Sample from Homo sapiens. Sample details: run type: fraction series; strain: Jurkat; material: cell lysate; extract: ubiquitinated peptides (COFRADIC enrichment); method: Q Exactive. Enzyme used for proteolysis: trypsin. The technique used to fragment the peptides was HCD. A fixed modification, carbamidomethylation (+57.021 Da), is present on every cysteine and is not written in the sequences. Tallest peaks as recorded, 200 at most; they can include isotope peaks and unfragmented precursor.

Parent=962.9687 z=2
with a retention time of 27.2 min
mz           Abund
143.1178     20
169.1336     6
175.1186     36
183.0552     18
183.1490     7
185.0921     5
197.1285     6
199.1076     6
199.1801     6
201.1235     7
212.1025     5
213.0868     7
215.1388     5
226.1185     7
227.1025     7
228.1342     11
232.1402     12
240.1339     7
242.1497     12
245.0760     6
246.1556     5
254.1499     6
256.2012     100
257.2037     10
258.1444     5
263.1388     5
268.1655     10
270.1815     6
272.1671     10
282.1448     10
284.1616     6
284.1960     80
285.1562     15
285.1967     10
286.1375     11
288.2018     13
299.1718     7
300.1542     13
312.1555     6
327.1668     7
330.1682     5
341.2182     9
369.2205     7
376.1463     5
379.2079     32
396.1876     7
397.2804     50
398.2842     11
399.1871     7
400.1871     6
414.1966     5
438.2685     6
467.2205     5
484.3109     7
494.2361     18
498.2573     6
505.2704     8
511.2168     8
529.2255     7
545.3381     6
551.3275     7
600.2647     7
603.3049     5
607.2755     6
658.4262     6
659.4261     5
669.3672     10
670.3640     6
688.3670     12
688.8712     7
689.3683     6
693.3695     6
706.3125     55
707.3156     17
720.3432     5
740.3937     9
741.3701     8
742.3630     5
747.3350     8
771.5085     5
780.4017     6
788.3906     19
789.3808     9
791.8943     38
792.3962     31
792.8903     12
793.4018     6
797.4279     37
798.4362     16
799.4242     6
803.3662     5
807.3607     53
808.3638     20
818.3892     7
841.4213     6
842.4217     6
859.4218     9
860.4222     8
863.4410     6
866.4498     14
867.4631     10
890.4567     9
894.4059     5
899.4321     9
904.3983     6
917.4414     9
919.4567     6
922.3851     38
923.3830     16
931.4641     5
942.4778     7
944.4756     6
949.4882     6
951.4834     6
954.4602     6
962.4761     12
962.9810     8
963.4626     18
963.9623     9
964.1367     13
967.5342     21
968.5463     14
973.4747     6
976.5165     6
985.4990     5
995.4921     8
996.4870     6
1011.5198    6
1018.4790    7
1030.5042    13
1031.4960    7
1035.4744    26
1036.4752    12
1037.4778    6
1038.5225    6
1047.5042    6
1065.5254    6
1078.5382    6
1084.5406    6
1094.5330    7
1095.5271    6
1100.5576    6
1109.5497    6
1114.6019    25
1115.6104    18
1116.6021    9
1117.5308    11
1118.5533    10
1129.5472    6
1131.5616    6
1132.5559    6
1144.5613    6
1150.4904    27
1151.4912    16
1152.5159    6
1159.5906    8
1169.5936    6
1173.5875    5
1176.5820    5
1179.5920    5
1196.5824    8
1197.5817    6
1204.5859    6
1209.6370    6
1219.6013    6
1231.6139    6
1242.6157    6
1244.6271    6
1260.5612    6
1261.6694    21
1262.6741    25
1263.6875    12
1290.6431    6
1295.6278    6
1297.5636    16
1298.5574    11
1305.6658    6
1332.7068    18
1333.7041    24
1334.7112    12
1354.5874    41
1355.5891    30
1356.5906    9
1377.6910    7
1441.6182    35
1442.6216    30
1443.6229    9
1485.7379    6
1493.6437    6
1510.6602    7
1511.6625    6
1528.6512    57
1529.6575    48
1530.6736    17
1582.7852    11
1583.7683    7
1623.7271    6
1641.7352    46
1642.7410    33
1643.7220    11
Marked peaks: 175.1186: y1 +R, 232.1402: y2 +G, 379.2079: y3 +F, 494.2361: y4 +D, 706.3125: y6 +PD, 807.3607: y7 +T, 922.3851: y8 +D, 1035.4744: y9 +I, 1150.4904: y10 +D, 1297.5636: y11 +F, 1354.5874: y12 +G, 1441.6182: y13 +S, 1528.6512: y14 +S, 1641.7352: y15 +L, 284.1960: b2 +[Acetyl]-KL, 397.2804: b3 +L, 484.3109: b4 +S, 890.4567: b8, 1623.7271: y15-H2O, 1100.5576: b10-H2O, 143.1178: a1, 256.2012: a2, 954.4602: p-NH3++, 185.0921: internal PD-CO, 199.1076: internal TP, 201.1235: internal LS, 213.0868: internal PD, 257.2037: a2 M+1, 285.1967: b2 M+1, 398.2842: b3 M+1, 707.3156: y6 M+1, 808.3638: y7 M+1, 923.3830: y8 M+1, 1036.4752: y9 M+1, 1037.4778: y9 M+2, 1151.4912: y10 M+1, 1298.5574: y11 M+1, 1355.5891: y12 M+1, 1356.5906: y12 M+2, 1442.6216: y13 M+1, 1443.6229: y13 M+2, 1529.6575: y14 M+1, 1530.6736: y14 M+2, 1642.7410: y15 M+1
Proposed peptides:
1) [Acetyl]-KLLSSGFDIDTPDDFGR (confident)
Calculated monoisotopic mass: 1923.9214 Da
Backbone bonds with an ion: 14 of 16
From protein: Serine/threonine-protein phosphatase 6 regulatory ankyrin repeat subunit A (ANKRD28, O15084)
Observed mass: 1923.923 Da
Order not fixed by the main ion series: K1-L2, P12-D13